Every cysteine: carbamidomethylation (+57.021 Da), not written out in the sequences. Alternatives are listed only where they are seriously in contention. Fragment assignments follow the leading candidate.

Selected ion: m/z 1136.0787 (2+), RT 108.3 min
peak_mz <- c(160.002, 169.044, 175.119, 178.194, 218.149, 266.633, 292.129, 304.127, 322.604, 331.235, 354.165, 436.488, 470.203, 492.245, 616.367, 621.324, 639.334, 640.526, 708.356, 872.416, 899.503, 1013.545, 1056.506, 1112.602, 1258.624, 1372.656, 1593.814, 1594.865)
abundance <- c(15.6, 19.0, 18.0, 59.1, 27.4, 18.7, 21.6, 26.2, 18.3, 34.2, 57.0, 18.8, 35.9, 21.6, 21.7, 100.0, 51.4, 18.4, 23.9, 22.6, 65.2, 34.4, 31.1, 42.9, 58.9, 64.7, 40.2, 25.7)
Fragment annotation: 218.15 [y2]; 304.13 [b3-H2O]; 331.24 [y3]; 470.20 [internal PWGE]; 492.25 [b5]; 616.37 [y6]; 872.42 [b8]; 899.50 [y8]; 1013.55 [y9]; 1112.60 [y10]; 1258.62 [b12]; 1372.66 [b13]; 1593.81 [y15]
Putative peptide: ASYVAWGHSTVVNPWGEVLAK - 90%
Bond coverage: 9 of 20
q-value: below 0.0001
Protein match: Omega-amidase NIT2 (NIT2, Q9NQR4)
Protein's organism: Homo sapiens
Precursor neutral mass: 2270.143 Da
Stretches of unproven order: A1-A5, G7-H8, S9-V11, P14-W15, G16-V18, A20-K21

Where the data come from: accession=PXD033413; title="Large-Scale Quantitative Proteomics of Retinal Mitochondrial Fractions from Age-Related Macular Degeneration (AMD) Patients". Organism(s): Homo sapiens. Experimental condition: material: retinal pigment epithelium, organelle-enriched fraction; clinical group: early AMD (Minnesota Grading System stage 2). The digestion used trypsin. The experiment used Orbitrap Fusion Lumos as its mass spectrometer.